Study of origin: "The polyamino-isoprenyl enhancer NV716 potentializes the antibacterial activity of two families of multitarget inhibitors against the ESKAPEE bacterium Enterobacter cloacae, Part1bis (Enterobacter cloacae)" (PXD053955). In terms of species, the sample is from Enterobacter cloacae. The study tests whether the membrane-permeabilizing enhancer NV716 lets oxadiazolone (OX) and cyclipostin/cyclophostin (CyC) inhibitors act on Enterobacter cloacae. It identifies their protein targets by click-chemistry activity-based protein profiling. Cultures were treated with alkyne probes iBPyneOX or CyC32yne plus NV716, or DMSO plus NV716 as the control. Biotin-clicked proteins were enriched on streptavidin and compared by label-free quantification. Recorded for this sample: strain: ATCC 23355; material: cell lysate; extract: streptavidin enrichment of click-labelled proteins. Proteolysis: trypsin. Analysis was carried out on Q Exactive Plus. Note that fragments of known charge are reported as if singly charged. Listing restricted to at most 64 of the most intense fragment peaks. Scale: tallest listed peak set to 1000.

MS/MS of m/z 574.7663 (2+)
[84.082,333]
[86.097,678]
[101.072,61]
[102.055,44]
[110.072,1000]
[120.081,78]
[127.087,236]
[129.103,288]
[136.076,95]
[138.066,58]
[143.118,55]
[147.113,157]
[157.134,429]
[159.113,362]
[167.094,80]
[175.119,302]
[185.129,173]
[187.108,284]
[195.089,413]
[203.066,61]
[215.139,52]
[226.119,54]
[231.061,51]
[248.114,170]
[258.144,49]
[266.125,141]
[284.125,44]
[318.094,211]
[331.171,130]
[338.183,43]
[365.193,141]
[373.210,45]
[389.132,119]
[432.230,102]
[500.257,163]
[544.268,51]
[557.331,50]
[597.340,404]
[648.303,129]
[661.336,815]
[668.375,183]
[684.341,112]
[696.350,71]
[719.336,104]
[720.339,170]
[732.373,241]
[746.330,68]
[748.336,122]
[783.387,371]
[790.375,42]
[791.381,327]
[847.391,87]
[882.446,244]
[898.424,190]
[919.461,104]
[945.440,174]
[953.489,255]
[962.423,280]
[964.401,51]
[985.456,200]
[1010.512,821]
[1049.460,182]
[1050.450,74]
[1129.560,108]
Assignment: VSDDAPLM(ox)ER
Reliability: 99%
Modifications: oxidation on M8
Chemical formula: C46H77N13O19S
Mass error: +0.1 ppm
Explained intensity: 37%
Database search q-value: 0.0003
Protein: Fe/S biogenesis protein NfuA (nfuA, A0AB37VNR7)
Protein positions: 101-110
Protein's organism: Enterobacter cloacae
Precursor neutral mass: 1147.518 Da
Annotated peaks:
m/z 86.097: imm. L/I
m/z 102.055: imm. E
m/z 159.113: a2
m/z 175.119: y1
m/z 187.108: b2
m/z 284.125: b3-H2O
m/z 318.094: int. SDD
m/z 331.171: y5++
m/z 389.132: int. SDDA
m/z 597.340: y5-CH4SO
m/z 661.336: y5
m/z 668.375: y6-CH4SO
m/z 732.373: y6
m/z 898.424: y8-CH4SO
m/z 962.423: y8
m/z 985.456: y9-CH4SO
m/z 1049.460: y9